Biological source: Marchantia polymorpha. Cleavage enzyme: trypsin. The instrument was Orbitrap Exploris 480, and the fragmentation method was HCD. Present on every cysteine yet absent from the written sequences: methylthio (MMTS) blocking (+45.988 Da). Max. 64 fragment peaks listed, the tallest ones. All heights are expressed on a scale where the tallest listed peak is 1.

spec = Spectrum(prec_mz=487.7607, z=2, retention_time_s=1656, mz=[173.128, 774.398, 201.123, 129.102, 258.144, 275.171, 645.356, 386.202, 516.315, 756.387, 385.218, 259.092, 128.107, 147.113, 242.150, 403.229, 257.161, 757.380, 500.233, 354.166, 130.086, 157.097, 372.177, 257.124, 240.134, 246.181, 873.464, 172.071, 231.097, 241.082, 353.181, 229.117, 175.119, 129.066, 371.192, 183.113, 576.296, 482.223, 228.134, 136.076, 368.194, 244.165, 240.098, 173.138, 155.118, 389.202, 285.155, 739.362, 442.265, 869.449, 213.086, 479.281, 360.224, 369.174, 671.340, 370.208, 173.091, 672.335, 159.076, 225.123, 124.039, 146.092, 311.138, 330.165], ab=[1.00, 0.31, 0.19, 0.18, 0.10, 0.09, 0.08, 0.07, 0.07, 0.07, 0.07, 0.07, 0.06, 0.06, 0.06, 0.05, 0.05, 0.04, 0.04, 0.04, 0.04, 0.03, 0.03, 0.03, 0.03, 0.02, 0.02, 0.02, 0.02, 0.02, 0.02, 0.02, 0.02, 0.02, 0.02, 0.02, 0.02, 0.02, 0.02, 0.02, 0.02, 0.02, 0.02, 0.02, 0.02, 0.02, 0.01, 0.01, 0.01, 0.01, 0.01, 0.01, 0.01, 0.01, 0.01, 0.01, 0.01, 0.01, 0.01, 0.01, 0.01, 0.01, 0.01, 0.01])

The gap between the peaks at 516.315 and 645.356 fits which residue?
For a gap of 129.041, the match is glutamate (E), with residue mass 129.043.

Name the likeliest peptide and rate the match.
TVEELQQK
Estimated probability: 99%
Other candidates: none close

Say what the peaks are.
a2 = 173.128, y6 = 774.398, b2 = 201.123, y1-H2O = 129.102, y2-NH3 = 258.144, y2 = 275.171, y5 = 645.356, y3-NH3 = 386.202, y4 = 516.315, y6-H2O = 756.387, y3-H2O = 385.218, int. EE = 259.092, y1 = 147.113, int. LQ = 242.150, y3 = 403.229, y2-H2O = 257.161, int. EELQ = 500.233, int. EEL-H2O = 354.166, y1-NH3 = 130.086, int. EEL = 372.177, int. QQ = 257.124, y7 = 873.464, int. EE-CO = 231.097, int. EE-H2O = 241.082, int. ELQ-H2O = 353.181, int. VE = 229.117, int. ELQ = 371.192, b2-H2O = 183.113, int. LQQ = 370.208, b3 = 330.165

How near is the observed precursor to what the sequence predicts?
The computed m/z is 487.7613; the error is therefore -1.2 ppm.

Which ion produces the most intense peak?
The ion a2 gives the peak at m/z 173.128; it corresponds to the first 2 residues (TV), charge 1+, minus CO.

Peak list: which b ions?
b2 and b3.